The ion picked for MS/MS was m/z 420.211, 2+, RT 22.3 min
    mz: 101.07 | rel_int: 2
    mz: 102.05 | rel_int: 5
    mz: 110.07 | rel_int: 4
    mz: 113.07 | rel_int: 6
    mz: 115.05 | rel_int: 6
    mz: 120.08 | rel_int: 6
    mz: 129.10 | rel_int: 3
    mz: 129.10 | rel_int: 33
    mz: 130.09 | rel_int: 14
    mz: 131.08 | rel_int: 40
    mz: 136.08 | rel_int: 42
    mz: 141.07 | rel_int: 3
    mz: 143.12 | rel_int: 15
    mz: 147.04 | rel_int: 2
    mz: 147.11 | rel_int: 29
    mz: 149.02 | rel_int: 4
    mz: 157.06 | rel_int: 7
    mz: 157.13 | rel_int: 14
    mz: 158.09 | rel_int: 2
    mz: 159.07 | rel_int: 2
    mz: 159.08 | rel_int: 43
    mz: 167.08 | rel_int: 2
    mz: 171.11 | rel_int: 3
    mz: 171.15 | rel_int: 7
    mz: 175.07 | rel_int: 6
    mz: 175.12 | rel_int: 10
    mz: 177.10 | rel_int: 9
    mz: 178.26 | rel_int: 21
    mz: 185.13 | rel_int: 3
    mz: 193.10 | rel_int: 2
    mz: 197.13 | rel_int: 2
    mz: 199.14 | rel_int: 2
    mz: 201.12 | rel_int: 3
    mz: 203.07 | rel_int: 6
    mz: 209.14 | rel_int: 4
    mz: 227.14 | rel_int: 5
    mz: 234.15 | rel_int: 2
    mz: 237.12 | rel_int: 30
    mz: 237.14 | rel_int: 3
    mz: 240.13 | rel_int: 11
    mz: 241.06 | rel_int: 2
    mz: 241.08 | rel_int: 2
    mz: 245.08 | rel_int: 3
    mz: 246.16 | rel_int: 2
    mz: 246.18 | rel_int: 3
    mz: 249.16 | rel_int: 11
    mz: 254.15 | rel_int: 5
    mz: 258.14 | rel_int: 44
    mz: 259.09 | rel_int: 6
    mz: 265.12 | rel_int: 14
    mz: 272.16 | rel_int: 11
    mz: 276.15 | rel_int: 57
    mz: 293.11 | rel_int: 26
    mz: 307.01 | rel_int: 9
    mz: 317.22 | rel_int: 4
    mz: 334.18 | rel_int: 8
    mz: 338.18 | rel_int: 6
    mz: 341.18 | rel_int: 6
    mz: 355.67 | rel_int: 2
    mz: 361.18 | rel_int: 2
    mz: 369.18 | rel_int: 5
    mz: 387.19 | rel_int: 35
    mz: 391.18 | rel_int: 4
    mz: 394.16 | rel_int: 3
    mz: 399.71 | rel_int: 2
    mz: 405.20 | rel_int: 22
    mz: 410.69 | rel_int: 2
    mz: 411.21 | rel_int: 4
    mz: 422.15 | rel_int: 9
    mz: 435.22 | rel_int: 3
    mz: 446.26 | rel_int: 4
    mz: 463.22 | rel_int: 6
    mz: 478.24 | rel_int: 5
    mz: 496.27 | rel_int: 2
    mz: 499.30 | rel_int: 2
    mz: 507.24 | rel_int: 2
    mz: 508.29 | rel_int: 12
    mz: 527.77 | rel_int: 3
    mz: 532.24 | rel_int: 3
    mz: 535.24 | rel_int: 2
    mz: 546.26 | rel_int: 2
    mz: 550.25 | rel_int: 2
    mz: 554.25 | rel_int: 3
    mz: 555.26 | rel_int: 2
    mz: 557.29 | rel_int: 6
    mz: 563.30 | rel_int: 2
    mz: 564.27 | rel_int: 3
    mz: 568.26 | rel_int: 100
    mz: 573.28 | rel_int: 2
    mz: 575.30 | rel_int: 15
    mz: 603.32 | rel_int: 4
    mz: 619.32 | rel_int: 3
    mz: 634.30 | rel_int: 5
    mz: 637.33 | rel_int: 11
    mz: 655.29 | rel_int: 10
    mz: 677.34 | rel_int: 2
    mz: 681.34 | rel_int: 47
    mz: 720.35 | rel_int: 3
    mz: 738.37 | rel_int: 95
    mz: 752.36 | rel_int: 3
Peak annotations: [(102.05, "immonium E"), (129.10, "y_1-H2O"), (130.09, "y_1-NH3"), (131.08, "a_2"), (136.08, "immonium Y"), (141.07, "b_2-H2O"), (143.12, "int GL-CO"), (147.11, "y_1"), (159.08, "b_2"), (171.11, "int GL"), (241.08, "int EE-H2O"), (254.15, "b_3-H2O"), (258.14, "y_2-H2O"), (259.09, "int EE"), (265.12, "int YE-CO"), (272.16, "b_3"), (276.15, "y_2"), (293.11, "int YE"), (334.18, "int GLY"), (341.18, "y_5²⁺"), (361.18, "y_6-NH3²⁺"), (387.19, "y_3-H2O"), (405.20, "y_3"), (411.21, "parent-H2O²⁺"), (422.15, "int YEE"), (435.22, "b_4"), (463.22, "int GLYE"), (535.24, "int LYEE"), (546.26, "b_5-H2O"), (550.25, "y_4-H2O"), (564.27, "b_5"), (568.26, "y_4"), (681.34, "y_5"), (720.35, "y_6-H2O"), (738.37, "y_6")]
Plausible peptides:
#1 TGLYEEK - very high, 99%
Elemental formula: C37H58N8O14 | Calculated monoisotopic mass: 838.4072 Da | Intensity explained: 68% | Backbone bonds with an ion: 6 of 6 | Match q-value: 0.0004 | Observed mass: 838.407 Da | Order not shown by the fragments: none

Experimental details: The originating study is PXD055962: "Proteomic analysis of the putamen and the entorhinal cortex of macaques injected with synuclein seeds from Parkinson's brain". The sample: organism: Papio (baboon). Proteins were proteolysed with trypsin. Run on Orbitrap Fusion Lumos, fragmented with HCD.